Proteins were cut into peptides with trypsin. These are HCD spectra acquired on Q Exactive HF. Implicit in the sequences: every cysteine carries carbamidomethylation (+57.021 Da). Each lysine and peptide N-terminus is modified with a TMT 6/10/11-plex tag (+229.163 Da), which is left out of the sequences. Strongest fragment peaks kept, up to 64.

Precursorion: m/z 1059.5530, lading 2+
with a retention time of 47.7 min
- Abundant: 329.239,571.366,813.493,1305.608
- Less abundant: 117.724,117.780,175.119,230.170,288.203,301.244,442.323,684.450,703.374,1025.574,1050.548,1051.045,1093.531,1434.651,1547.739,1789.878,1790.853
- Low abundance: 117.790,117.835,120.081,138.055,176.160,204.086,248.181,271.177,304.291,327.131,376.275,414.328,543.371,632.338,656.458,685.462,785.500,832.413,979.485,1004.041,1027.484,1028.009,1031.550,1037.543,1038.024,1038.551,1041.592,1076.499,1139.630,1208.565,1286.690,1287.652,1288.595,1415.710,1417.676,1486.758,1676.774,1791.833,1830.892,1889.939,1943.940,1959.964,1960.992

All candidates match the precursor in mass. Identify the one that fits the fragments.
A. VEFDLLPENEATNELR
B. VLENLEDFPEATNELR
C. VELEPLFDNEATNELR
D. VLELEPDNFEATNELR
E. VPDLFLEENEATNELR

(D)
Matching the b and y ions to the spectrum gives 11 for A, 15 for B, 14 for C, 23 for D and 11 for E.

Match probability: 0.99
Assigned peaks: 813.493 is b5+, 571.366 is b3+, 329.239 is b1+, 1305.608 is y11+, 230.170 is cleaved tag, 684.450 is b4+, 1093.531 is y9+, 1051.045 is precursor-NH3++, 442.323 is b2+, 301.244 is a1+, 288.203 is y2+, 175.119 is y1+, 1025.574 is b7+, 1434.651 is y12+, 1547.739 is y13+, 703.374 is y6+, 1789.878 is y15+, 1050.548 is precursor-H2O++, 1676.774 is y14+, 785.500 is a5+, 543.371 is a3+, 1415.710 is b10+, 632.338 is y5+, 1286.690 is b9+, 1288.595 is y11-NH3+, 832.413 is y7+, 1486.758 is b11+, 1076.499 is y9-NH3+, 1208.565 is y10+, 656.458 is a4+, 1830.892 is b14+, 979.485 is y8+, 271.177 is y2-NH3+, 327.131 is PDN internal, 120.081 is Imm-F, 414.328 is a2+